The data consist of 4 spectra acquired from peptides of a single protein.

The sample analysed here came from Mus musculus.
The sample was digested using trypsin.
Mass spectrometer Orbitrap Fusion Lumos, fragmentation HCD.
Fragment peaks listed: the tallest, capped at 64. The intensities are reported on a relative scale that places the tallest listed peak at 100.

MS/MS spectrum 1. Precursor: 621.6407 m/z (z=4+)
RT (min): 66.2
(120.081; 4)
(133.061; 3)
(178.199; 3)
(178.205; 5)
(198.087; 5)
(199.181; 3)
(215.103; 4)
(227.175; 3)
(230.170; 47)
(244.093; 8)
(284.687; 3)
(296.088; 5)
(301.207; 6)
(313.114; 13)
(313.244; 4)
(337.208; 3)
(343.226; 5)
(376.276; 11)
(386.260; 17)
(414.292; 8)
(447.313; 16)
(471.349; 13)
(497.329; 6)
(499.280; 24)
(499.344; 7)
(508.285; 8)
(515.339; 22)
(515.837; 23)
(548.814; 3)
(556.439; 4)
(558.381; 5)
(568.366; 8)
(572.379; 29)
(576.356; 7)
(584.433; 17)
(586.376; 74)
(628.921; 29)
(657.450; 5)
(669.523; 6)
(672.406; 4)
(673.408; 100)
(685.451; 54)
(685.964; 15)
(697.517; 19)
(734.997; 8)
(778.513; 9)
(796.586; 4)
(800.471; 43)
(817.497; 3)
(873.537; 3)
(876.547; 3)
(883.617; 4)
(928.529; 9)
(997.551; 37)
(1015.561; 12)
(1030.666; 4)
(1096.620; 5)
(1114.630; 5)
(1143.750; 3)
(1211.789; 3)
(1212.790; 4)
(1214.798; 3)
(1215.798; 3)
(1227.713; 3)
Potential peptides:
* (+229.16)-ALTAVDQSVLLLK(+229.16)PEAK(+229.16) 0.99
What each peak is: 673.408 (y4); 586.376 (b4); 685.451 (b5); 230.170 (tag ion); 800.471 (b6); 997.551 (b8-H2O); 572.379 (y6++); 628.921 (y7++); 515.837 (y5++); 515.339 (b3); 697.517 (int. LLLK(+229.16)); 584.433 (int. LLK(+229.16)); 447.313 (y2); 471.349 (int. LK(+229.16)); 1015.561 (b8); 376.276 (y1); 928.529 (b7); 778.513 (y10++); 734.997 (y9++); 414.292 (b2); 244.093 (int. DQ); 568.366 (b4-H2O); 576.356 (y3); 301.207 (b1); 497.329 (b3-H2O); 1114.630 (b9); 657.450 (a5); 1096.620 (b9-H2O); 558.381 (a4); 215.103 (int. VD); 1030.666 (y5); 199.181 (int. LL-CO); 1227.713 (b10); 1143.750 (y6); 227.175 (int. LL); 337.208 (y4++)

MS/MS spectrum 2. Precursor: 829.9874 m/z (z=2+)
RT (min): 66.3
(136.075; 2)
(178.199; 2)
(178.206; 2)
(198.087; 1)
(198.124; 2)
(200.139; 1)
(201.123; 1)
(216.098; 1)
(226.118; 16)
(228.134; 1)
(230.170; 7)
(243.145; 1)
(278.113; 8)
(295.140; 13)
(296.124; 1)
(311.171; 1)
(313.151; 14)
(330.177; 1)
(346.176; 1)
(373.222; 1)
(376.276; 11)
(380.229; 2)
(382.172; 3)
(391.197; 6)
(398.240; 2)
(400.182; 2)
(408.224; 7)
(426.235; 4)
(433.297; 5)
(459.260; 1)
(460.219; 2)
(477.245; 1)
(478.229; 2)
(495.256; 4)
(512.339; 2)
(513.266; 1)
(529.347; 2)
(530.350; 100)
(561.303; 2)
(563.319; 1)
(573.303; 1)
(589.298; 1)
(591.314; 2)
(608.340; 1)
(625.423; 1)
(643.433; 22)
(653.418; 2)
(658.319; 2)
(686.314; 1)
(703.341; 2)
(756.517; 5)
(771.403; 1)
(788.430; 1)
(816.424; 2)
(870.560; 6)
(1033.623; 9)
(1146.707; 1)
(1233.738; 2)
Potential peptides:
* LSPQSIYNLLPGK(+229.16) 0.99
What each peak is: 530.350 (y3); 643.433 (y4); 226.118 (int. PQ); 313.151 (int. SPQ); 295.140 (int. SPQ-H2O); 376.276 (y1); 1033.623 (y7); 278.113 (int. YN); 230.170 (tag ion); 408.224 (b4-H2O); 870.560 (y6); 391.197 (int. IYN); 756.517 (y5); 433.297 (y2); 495.256 (b5-H2O); 426.235 (b4); 198.124 (int. PQ-CO); 398.240 (a4); 703.341 (int. PQSIYN); 1233.738 (y9); 136.075 (Imm-Y); 478.229 (int. SIYN); 512.339 (y3-H2O); 400.182 (int. SPQS); 608.340 (b6-H2O); 589.298 (int. PQSIY); 216.098 (int. QS); 1146.707 (y8); 201.123 (b2); 513.266 (b5); 625.423 (y4-H2O); 200.139 (int. NL-CO); 771.403 (b7-H2O); 198.087 (int. QS-H2O); 228.134 (int. NL)

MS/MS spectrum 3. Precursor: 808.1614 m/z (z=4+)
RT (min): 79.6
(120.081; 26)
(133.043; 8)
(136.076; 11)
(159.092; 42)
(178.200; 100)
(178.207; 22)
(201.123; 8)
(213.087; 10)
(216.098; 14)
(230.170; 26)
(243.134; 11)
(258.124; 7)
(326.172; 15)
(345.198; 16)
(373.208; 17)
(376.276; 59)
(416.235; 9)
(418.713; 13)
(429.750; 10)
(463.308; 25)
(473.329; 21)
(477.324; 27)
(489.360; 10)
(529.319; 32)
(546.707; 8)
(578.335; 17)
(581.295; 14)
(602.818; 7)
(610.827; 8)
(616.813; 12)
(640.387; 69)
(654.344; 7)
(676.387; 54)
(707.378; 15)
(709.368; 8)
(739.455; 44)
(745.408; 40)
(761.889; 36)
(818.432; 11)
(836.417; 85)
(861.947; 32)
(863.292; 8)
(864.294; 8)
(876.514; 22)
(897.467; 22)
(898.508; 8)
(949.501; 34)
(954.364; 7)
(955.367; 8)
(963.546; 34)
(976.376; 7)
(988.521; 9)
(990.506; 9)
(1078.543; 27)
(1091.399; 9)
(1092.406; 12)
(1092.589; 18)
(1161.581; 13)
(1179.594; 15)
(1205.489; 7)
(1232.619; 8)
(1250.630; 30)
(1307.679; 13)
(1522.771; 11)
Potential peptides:
* (+229.16)-N(+0.98)ALFC(+57.02)LETAWASISQSQESHVYTK(+229.16) 0.99
What each peak is: 836.417 (b5); 640.387 (y3); 376.276 (y1); 676.387 (b4); 739.455 (y4); 159.092 (Imm-W); 761.889 (y11++); 963.546 (y6); 949.501 (b6); 861.947 (y13++); 529.319 (b3); 1250.630 (b9); 1078.543 (b7); 477.324 (y2); 120.081 (Imm-F); 230.170 (tag ion); 876.514 (y5); 897.467 (y14++); 1092.589 (y7); 345.198 (b1); 1179.594 (b8); 216.098 (int. SQ); 1307.679 (y9); 1161.581 (b8-H2O); 243.134 (int. LE); 818.432 (y12++); 136.076 (Imm-Y); 1522.771 (y11); 416.235 (b2); 990.506 (y15++); 1232.619 (b9-H2O); 610.827 (y8++); 133.043 (Imm-C(cam)); 709.368 (y10-H2O++); 201.123 (int. SI); 258.124 (int. AW); 654.344 (y9++)

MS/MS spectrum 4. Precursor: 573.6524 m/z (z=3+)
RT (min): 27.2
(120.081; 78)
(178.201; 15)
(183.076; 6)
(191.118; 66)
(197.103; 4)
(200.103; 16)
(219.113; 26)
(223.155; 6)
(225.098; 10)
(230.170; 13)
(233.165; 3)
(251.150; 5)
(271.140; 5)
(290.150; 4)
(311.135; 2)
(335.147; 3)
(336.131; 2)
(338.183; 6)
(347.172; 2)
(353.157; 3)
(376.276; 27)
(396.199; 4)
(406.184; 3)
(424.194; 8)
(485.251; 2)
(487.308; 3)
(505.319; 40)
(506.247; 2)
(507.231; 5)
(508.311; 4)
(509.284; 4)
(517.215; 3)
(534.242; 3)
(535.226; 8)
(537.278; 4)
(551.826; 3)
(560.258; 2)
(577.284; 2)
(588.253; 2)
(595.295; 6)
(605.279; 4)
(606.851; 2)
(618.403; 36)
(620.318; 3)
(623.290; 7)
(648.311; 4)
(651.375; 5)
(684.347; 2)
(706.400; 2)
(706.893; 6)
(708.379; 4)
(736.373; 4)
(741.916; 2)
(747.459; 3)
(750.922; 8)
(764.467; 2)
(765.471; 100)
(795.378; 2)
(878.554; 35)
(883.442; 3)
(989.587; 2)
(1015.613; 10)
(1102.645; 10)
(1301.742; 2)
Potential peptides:
* AFAQAQSHIFIEK(+229.16) 0.99
What each peak is: 765.471 (y4); 120.081 (Imm-F); 191.118 (a2); 505.319 (y2); 618.403 (y3); 878.554 (y5); 376.276 (y1); 219.113 (b2); 200.103 (int. AQ); 230.170 (tag ion); 225.098 (int. SH); 1102.645 (y7); 1015.613 (y6); 424.194 (int. AQSH); 750.922 (y11++); 706.893 (y10-NH3++); 338.183 (int. SHI); 223.155 (int. HI-CO); 251.150 (int. HI); 651.375 (y9++); 271.140 (int. AQA); 508.311 (y6++); 290.150 (b3); 197.103 (int. SH-CO); 353.157 (int. QSH); 487.308 (y2-H2O); 747.459 (y4-H2O); 551.826 (y7++); 335.147 (int. QSH-H2O); 706.400 (y10-H2O++); 1301.742 (y9); 485.251 (int. SHIF); 606.851 (y8-H2O++); 347.172 (int. FAQ); 741.916 (y11-H2O++)

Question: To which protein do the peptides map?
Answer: Pregnancy zone protein (Pzp, Q61838).

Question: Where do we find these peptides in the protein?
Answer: ALTAVDQSVLLLKPEAK (595-611), LSPQSIYNLLPGK (612-624), AFAQAQSHIFIEK (1061-1073), NALFCLETAWASISQSQESHVYTK (1136-1159).

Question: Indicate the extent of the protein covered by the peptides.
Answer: 67 of 1495 residues, which is 4%.